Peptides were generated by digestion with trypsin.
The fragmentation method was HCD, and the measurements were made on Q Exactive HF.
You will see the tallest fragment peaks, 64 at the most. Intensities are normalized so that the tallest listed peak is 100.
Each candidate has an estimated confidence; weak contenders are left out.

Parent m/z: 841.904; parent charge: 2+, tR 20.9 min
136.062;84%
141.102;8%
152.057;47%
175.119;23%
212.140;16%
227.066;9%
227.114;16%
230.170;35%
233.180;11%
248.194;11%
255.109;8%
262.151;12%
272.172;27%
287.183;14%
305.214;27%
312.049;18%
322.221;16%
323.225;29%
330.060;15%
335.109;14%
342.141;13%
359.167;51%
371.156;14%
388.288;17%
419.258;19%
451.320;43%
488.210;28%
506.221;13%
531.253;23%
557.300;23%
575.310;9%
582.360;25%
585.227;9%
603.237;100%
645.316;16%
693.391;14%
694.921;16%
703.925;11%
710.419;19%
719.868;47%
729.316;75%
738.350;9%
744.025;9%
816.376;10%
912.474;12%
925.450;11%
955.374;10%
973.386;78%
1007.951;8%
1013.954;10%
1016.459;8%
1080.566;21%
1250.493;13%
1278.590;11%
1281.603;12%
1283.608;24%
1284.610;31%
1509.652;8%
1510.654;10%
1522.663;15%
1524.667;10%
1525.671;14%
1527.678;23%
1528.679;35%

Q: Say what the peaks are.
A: y1 (451.320) | y2 (582.360) | y3 (710.419) | y5 (912.474) | y7 (1080.566) | y10(2+) (719.868) | b4 (488.210) | b5 (603.237) | b9 (973.386) | y3-17 (693.391) | b2-18 (227.066) | b5-18 (585.227) | b9-18 (955.374) | internal DSR (359.167) | internal DPAS (371.156) | intact tag (305.214)

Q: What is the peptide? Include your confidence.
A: (+42.01)-SDSRDPASDQMK(+304.21)
Probability: 0.99

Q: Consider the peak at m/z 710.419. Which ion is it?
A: The ion at m/z 710.419 is y3, corresponding to the last 3 residues (QMK), charge 1+.

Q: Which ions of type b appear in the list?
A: b4, b5 and b9.